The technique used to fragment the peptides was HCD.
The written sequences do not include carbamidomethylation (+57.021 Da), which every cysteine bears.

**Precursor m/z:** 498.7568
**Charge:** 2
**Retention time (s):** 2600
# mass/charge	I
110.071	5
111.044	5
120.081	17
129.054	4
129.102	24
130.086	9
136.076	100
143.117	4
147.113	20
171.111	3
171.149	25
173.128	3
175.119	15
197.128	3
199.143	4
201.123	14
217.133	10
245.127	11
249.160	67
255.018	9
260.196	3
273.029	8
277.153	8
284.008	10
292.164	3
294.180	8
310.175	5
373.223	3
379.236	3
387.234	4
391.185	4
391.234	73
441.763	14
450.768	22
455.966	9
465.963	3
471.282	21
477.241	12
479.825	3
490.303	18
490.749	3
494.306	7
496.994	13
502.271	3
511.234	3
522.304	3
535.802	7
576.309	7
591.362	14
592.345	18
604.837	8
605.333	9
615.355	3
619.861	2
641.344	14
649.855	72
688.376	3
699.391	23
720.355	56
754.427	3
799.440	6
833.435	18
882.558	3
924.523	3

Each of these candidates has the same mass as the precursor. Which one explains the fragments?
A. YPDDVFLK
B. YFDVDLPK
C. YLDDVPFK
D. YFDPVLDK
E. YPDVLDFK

It's C: YLDDVPFK.

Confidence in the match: confident, 99%
Ion assignments: y1 = 147.113, y2 = 294.180, y3 = 391.234, y4 = 490.303, y5 = 605.333, y6 = 720.355, y7 = 833.435, b2 = 277.153, y1-H2O = 129.102, y1-NH3 = 130.086, y3-H2O = 373.223, a2 = 249.160, internal-VP = 197.128, internal-PF-CO = 217.133, internal-PF = 245.127, imm F = 120.081, imm Y = 136.076